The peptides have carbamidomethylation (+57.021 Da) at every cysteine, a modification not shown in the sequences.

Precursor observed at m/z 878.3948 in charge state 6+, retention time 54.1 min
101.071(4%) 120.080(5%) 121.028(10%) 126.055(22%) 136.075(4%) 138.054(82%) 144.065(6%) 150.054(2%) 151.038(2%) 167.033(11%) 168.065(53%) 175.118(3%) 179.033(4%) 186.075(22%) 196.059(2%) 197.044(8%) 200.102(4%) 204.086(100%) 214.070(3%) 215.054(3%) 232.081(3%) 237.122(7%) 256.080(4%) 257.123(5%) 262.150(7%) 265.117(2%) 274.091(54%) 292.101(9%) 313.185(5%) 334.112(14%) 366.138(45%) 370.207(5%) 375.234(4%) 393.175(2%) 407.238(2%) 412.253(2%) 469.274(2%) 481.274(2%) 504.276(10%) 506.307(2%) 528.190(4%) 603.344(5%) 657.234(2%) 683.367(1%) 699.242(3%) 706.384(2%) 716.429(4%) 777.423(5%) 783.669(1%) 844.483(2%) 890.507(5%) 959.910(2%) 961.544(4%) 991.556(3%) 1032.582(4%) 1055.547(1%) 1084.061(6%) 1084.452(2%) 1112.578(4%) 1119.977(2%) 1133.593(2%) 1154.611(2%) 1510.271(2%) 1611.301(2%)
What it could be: none found

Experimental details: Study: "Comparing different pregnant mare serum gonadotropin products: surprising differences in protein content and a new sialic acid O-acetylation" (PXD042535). The origin of the sample is Equus caballus. enzyme=trypsin. Acquisition instrument: Q Exactive.